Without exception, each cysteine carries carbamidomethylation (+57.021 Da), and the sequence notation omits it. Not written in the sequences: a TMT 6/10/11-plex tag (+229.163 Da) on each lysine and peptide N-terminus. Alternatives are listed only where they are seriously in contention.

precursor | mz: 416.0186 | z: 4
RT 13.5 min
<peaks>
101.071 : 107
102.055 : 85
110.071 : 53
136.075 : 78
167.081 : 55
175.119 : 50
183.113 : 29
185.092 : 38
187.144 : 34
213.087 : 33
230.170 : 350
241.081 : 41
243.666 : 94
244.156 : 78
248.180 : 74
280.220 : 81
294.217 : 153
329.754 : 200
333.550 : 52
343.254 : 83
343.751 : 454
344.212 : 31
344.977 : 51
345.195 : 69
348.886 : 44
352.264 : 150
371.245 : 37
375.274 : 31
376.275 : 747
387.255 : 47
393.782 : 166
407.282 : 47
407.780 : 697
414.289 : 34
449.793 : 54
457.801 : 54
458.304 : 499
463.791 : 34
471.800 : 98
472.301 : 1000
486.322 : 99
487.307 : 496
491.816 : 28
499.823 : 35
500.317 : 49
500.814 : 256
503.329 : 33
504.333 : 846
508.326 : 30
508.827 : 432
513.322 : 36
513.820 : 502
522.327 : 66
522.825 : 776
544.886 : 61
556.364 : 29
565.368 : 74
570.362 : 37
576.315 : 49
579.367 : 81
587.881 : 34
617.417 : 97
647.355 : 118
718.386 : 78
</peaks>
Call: KVQETLQK
Confidence in the match: confident
Also possible: nothing close
Modified residues: only the fixed ones | Elemental formula: C66[13C]12H136N15[15N]3O20 | Theoretical neutral mass: 1660.0492 Da | Precursor error: -2.3 ppm | Matched intensity: 63% | Protein's organism: Qipengyuania flava | Residues whose order the peaks leave open: none
Assigned peaks:
- 376.275: y1+
- 504.333: y2+
- 617.417: y3+
- 294.217: b1++
- 343.751: b2++
- 407.780: b3++
- 472.301: b4++
- 522.825: b5++
- 579.367: b6++
- 486.322: y2-H2O+
- 487.307: y2-NH3+
- 244.156: y2-NH3++
- 463.791: b4-NH3++
- 513.820: b5-H2O++
- 570.362: b6-H2O++
- 101.071: imm. Q
- 102.055: imm. E
- 230.170: whole tag

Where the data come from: The sample was prepared from Qipengyuania flava. The sample: strain: 21-3; genome: CP032228; material: cells; genotype: wild type; medium: 2216E marine broth in artificial seawater. The proteins underwent trypsin digestion. The peptide ions were fragmented by HCD; the mass spectrometer was Q Exactive Plus.